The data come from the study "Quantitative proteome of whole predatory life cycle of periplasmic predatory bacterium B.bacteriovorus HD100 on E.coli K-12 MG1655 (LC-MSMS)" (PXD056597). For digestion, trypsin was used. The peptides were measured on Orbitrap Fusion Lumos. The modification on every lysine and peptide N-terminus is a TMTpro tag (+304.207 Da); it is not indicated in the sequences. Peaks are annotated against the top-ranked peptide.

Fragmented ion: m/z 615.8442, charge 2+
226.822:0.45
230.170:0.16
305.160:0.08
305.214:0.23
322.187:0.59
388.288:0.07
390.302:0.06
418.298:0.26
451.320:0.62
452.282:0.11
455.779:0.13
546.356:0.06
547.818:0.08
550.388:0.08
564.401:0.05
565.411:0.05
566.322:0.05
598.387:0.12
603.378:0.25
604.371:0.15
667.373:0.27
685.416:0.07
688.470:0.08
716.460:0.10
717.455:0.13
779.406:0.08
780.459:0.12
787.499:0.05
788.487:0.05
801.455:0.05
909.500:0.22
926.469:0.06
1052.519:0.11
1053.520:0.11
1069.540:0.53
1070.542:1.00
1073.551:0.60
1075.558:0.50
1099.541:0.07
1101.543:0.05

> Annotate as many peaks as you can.
m/z 322.187: y2
m/z 779.406: y7
m/z 452.282: b1
m/z 566.322: b3
m/z 667.373: b4
m/z 780.459: b5
m/z 909.500: b6
m/z 305.160: y2-NH3
m/z 305.214: whole tag

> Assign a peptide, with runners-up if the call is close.
  FGGTIEFR (99%)

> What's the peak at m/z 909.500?
The ion b6 accounts for m/z 909.500: the first 6 residues (FGGTIE), charge 1+.

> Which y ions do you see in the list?
y2 and y7.

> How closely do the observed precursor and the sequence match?
The theoretical m/z is 615.8437, which gives an error of +0.8 ppm.

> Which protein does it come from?
histidine kinase (Bd0620, Q6MQ63), residues 614 to 621.